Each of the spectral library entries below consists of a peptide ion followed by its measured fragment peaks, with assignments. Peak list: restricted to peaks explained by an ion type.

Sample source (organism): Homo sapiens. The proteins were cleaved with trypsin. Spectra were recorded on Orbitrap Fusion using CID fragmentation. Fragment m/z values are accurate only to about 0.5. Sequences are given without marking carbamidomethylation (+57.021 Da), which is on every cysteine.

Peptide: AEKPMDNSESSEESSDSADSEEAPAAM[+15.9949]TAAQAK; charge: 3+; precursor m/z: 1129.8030
1. 975.52 = 999 "y10"
2. 976.53 = 591 "y10 M+1"
3. 488.45 = 416 "y5"
4. 1207.23 = 307 "b23++"
5. 1046.61 = 273 "y11"
6. 1171.72 = 183 "b22++"
7. 1175.69 = 151 "y12"
8. 999.19 = 141 "b19++"
9. 523.92 = 131 "y11++"
10. 1047.60 = 121 "y11 M+1"
11. 589.43 = 95 "y6"
12. 807.46 = 95 "y8"
13. 489.36 = 85 "y5 M+1"
14. 736.37 = 84 "y7"
15. 808.47 = 49 "y8 M+1"
Confidence in the match: almost certain, 99%

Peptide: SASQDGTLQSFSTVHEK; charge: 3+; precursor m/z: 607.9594
1. 832.63 = 999 "y15++"
2. 934.52 = 556 "y8"
3. 724.80 = 534 "y13++"
4. 555.36 = 436 "y15+++"
5. 531.87 = 367 "y9++"
6. 789.04 = 331 "y14++"
7. 158.99 = 317 "b2"
8. 588.44 = 315 "y10++"
9. 700.35 = 306 "y6"
10. 847.44 = 290 "y7"
11. 935.48 = 251 "y8 M+1"
12. 131.12 = 232 "a2"
13. 1062.62 = 229 "y9"
14. 413.30 = 196 "y3"
15. 667.31 = 176 "y12++"
16. 613.26 = 136 "y5"
17. 467.76 = 128 "y8++"
18. 848.38 = 123 "y7 M+1"
19. 489.20 = 114 "b5"
20. 1063.55 = 110 "y9 M+1"
21. 276.06 = 101 "y2"
Confidence in the match: almost certain, 99%